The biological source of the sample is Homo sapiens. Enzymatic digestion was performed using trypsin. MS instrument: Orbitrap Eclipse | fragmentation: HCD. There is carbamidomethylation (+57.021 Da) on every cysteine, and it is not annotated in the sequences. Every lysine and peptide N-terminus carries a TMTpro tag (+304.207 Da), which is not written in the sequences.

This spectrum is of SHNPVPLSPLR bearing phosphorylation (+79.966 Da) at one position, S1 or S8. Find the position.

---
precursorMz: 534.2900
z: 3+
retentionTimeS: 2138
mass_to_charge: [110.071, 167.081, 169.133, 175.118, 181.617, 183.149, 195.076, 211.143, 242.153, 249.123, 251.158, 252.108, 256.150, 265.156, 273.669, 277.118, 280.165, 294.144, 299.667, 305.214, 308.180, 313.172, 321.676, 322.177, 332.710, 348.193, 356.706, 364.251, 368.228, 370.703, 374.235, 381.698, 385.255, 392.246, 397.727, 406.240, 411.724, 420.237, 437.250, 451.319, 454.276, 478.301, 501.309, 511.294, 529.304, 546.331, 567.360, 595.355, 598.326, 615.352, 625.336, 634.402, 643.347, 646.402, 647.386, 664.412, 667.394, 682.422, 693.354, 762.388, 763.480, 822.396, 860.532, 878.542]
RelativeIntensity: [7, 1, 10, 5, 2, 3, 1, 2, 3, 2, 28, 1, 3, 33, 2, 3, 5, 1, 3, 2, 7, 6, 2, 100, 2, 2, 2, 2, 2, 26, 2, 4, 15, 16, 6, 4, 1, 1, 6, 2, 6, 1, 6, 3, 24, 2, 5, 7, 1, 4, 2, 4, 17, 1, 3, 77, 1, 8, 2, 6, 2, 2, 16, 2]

The observation of b_2^2+ at 265.156, b_3^2+ at 322.177 and b_4^2+ at 370.703 is consistent with S8 and inconsistent with S1. S8 bears the modification, and the peptide is SHNPVPLS[Phospho]PLR.

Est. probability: 0.99
Fragment annotation: 175.118: y_1, 385.255: y_3, 762.388: y_6, 381.698: y_6^2+, 392.246: b_1, 529.304: b_2, 265.156: b_2^2+, 643.347: b_3, 322.177: b_3^2+, 370.703: b_4^2+, 420.237: b_5^2+, 368.228: y_3-NH3, 454.276: y_4-H3PO4, 567.360: y_5-H3PO4, 664.412: y_6-H3PO4, 332.710: y_6-H3PO4^2+, 763.480: y_7-H3PO4, 860.532: y_8-H3PO4, 511.294: b_2-H2O, 256.150: b_2-H2O^2+, 625.336: b_3-H2O, 313.172: b_3-H2O^2+, 411.724: b_5-NH3^2+, 364.251: a_1, 501.309: a_2, 615.352: a_3, 183.149: int. PL-CO, 211.143: int. PL, 252.108: int. HN, 110.071: H immonium, 305.214: cleaved tag